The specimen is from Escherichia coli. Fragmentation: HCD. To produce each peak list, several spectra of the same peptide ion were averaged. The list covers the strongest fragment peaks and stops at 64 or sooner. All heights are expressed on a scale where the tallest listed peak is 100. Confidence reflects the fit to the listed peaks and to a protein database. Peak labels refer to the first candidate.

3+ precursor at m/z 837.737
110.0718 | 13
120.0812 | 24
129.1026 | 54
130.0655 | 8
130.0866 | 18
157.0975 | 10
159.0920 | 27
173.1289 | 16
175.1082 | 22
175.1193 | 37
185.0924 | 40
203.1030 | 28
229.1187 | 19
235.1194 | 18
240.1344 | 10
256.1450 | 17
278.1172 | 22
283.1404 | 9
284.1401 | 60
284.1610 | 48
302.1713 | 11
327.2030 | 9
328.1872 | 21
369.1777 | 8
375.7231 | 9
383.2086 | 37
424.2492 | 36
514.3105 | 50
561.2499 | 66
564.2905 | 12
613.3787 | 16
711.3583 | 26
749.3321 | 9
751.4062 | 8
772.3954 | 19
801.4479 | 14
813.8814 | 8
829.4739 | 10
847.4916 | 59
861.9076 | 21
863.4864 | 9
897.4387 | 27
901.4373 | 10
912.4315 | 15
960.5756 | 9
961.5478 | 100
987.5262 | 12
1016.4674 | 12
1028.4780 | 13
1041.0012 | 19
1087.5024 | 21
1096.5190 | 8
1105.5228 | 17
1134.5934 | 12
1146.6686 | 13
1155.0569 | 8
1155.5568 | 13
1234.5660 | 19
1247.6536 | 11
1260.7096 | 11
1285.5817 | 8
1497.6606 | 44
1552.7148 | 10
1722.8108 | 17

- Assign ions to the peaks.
  * 175.1193 = y1 +R
* 564.2905 = y4 +NQF
* 711.3583 = y5 +F
* 897.4387 = y6 +W
* 1028.4780 = y7 +M
* 1285.5817 = y9 +EQ
* 1497.6606 = y11 +PD
* 749.3321 = y11 2+
* 1722.8108 = y13 +PK
* 861.9076 = y13 2+
* 912.4315 = y14 2+ +T
* 1041.0012 = y17 2+ +GTV
* 1105.5228 = y18 2+ +E
* 1155.0569 = y19 2+ +V
* 203.1030 = b2 +TT
* 302.1713 = b3 +V
* 1096.5190 = y18-H2O 2+
* 185.0924 = b2-H2O
* 284.1610 = b3-H2O
* 175.1082 = a2
* 327.2030 = internal TPK
* 424.2492 = internal TPKP
* 120.0812 = Imm-F
* 159.0920 = Imm-W
* 1155.5568 = y19 2+ M+1

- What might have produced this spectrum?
  - TTVEGTVTPKPDEQMWFNQFR [secure]

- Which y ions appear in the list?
  y1, y4, y5, y6, y7, y9, y11, y13, y14, y17, y18 and y19.